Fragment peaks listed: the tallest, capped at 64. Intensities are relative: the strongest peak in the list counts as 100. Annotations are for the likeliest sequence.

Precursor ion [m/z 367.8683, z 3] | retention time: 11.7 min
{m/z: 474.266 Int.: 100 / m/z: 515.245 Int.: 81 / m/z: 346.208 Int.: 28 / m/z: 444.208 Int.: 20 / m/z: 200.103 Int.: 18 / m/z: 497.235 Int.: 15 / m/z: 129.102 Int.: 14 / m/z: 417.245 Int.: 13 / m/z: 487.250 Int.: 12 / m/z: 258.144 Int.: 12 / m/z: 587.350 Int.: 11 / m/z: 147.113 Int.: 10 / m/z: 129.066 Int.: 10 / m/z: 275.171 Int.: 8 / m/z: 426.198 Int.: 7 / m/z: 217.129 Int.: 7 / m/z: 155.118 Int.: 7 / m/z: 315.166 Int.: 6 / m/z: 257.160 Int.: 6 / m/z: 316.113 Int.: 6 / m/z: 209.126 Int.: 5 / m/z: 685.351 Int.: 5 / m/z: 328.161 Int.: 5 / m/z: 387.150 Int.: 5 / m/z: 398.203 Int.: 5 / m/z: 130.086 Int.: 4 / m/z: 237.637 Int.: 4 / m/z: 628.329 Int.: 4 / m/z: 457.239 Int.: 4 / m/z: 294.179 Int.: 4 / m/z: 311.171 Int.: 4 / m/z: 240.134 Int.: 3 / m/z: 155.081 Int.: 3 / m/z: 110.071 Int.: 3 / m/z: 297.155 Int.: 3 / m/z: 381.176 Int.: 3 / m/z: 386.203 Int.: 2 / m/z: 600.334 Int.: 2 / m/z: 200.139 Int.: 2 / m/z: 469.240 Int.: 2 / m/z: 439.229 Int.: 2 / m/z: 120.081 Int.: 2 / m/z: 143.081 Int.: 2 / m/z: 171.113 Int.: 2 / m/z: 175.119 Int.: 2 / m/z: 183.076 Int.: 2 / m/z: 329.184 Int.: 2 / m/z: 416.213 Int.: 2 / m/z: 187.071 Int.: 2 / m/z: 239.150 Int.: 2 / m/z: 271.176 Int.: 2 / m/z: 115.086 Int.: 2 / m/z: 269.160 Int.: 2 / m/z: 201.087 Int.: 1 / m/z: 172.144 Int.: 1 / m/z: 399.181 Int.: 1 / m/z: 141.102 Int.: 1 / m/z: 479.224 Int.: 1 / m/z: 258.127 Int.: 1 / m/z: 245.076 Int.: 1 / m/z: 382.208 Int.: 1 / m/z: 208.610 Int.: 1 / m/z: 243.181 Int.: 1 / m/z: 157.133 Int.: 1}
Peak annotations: 147.113 -> y1 +K | 275.171 -> y2 +Q | 346.208 -> y3 +A | 417.245 -> y4 +A | 209.126 -> y4^2+ | 474.266 -> y5 +G | 237.637 -> y5^2+ | 587.350 -> y6 +L | 294.179 -> y6^2+ | 487.250 -> y10^2+ | 200.139 -> b2 +KA | 315.166 -> b3 +D | 444.208 -> b4 +E | 515.245 -> b5 +A | 258.127 -> b5^2+ | 628.329 -> b6 +L | 685.351 -> b7 +G | 129.102 -> y1-H2O | 130.086 -> y1-NH3 | 257.160 -> y2-H2O | 258.144 -> y2-NH3 | 329.184 -> y3-NH3 | 457.239 -> y5-NH3 | 297.155 -> b3-H2O | 426.198 -> b4-H2O | 497.235 -> b5-H2O | 469.240 -> b10-H2O^2+ | 172.144 -> a2 | 416.213 -> a4 | 600.334 -> a6 | 115.086 -> internal-AA-CO | 129.066 -> internal-GA | 143.081 -> internal-AA | 171.113 -> internal-LG | 183.076 -> internal-EA-H2O | 187.071 -> internal-AD | 200.103 -> internal-AQ | 201.087 -> internal-EA | 245.076 -> internal-DE | 316.113 -> internal-ADE | 328.161 -> internal-GAAQ | 387.150 -> internal-ADEA
Ranking:
  KADEALGAAQK (prob. 99%)
Chemical formula: C46H80N14O17 | Monoisotopic mass: 1100.5826 Da | Bonds covered: 10 of 10 | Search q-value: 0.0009 | Protein's organism: Pseudomonas aeruginosa | Measured neutral mass: 1100.583 Da

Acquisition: Species sampled: Pseudomonas aeruginosa PAO1. Sample details: strain: PAO1; genotype: overexpression of pfkA-pfkB-pfpC (KKP) from pHERD20T; treatment: L-arabinose induction; medium: LB with ampicillin. Protease for the digest: trypsin. Fragmentation was carried out by HCD, with Q Exactive HF as the instrument.